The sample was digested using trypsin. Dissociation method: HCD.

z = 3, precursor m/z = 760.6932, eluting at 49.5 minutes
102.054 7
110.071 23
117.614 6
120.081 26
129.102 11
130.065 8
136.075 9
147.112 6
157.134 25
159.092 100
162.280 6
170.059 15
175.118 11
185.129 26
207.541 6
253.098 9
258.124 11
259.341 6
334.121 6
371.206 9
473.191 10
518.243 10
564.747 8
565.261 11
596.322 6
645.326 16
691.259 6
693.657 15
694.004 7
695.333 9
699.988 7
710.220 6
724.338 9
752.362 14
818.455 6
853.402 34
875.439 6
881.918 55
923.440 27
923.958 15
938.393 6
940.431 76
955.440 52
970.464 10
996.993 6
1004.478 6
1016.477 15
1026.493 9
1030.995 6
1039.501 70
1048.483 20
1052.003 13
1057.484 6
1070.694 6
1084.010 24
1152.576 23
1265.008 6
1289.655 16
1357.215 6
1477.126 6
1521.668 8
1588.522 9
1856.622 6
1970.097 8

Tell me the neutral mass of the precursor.
Computed: 2279.058 Da. Method: (m/z − 1.00728) × 3.

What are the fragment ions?
immonium W	159.092
y8	940.431
y9	1039.501
y15^2	881.918
y16^2	955.440
y7	853.402
y16-CH4SO^2	923.440
b2	185.129
immonium F	120.081
a2	157.134
y18^2	1084.010
y10	1152.576
immonium H	110.071
y17^2	1048.483
y11^2	645.326
y11	1289.655
y17-CH4SO^2	1016.477
y6	752.362
y18-CH4SO^2	1052.003
AW internal	258.124
y1	175.118
b4	518.243
b3	371.206
y5	695.333
b9^2	564.747
immonium E	102.054
WM[Oxidation] internal	334.121

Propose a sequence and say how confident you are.
LAWM[Oxidation]GTWEHLVSTGFNQMR (firm)